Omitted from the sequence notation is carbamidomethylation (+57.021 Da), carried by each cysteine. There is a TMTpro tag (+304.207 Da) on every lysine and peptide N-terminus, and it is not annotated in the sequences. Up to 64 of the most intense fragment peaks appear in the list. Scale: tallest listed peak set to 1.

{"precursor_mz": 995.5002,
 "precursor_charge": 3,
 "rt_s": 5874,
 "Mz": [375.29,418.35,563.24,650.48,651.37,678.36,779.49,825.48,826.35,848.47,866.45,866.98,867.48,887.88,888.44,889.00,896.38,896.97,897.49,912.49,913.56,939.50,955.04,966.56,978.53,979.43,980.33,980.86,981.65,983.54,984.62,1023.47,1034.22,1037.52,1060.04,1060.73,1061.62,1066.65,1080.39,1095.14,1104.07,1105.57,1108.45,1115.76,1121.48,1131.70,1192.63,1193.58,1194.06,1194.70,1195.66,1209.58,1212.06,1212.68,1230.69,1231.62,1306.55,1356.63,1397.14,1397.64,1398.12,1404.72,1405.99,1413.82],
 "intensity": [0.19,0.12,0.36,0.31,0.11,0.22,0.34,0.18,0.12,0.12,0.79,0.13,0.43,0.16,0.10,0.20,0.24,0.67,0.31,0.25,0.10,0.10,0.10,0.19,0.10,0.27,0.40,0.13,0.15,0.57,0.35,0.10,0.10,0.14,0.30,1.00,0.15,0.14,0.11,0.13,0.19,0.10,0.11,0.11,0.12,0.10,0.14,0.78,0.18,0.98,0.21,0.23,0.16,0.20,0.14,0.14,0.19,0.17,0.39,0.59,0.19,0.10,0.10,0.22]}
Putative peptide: IMEFSAPLPLENETEISESGMTVR 0.99
Mods: only the fixed ones
Calculated mass: 2983.4843 Da
Precursor error: -1.9 ppm
Share of listed intensity explained: 43%
Cleavages seen: 15 of 23
Order not fixed by the main ion series: M2-E3, P7-L8, P9-E13, E18-S19, G20-M21
Explained peaks:
y3 375.29
b1 418.35
y5 563.24
y6 or a3 650.48
b3 678.36
y7 779.49
b4 825.48
b4 M+1 826.35
y8 866.45
b13(2+) 888.44
y16(2+) 896.38
b5 912.49
b5 M+1 913.56
y9 979.43
b6 983.54
b6 M+1 984.62
b16(2+) 1060.04
b7 or y20(2+) 1080.39
b17(2+) 1104.07
y10 1108.45
y11-NH3 1192.63
b8 1193.58
y11 1209.58
b19(2+) 1212.06
b22(2+) 1356.63
b23(2+) 1405.99

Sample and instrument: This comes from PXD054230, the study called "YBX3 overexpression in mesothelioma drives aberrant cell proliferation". This one is from Homo sapiens. Cleavage enzyme: trypsin. Measured on Orbitrap Fusion Lumos (CID). The fragment scans are low resolution (about ±0.5 m/z).